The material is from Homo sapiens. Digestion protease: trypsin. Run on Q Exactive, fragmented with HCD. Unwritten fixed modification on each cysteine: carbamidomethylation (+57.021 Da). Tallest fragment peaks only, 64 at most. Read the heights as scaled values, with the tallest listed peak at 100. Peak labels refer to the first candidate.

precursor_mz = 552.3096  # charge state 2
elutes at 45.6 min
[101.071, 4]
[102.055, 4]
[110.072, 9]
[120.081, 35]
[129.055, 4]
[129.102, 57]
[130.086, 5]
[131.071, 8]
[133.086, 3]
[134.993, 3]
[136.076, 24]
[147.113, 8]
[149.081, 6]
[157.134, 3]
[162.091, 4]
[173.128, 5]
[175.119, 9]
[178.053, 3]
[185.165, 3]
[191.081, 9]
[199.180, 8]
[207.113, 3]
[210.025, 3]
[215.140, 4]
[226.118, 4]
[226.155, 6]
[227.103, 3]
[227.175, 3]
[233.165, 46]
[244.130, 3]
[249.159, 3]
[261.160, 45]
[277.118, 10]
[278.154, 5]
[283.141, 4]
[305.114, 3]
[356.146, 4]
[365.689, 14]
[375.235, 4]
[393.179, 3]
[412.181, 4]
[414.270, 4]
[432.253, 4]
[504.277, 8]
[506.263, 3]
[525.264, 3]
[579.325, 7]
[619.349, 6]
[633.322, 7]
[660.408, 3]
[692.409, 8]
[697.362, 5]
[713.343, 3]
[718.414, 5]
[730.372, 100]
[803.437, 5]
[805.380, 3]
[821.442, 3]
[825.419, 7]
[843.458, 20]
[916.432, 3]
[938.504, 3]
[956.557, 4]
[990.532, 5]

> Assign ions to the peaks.
y_1 (175.119); y_3 (375.235); y_4 (504.277); y_5 (633.322); y_6 (730.372); y_6++ (365.689); y_7 (843.458); y_8 (990.532); b_2 (261.160); y_4-NH3++ (244.130); y_6-NH3 (713.343); a_2 (233.165); int PE (227.103); int PEE (356.146); E immonium (102.055); F immonium (120.081)

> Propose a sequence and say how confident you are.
{"LFIPEELSR": "99%"}

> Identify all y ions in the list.
y1, y3, y4, y5, y6, y7 and y8.

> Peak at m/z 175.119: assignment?
You are looking at y_1 at m/z 175.119, which corresponds to the last residue (R), charge 1+.

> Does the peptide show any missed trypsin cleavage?
No.

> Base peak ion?
The signal at m/z 730.372 corresponds to y_6, namely the last 6 residues (PEELSR), charge 1+.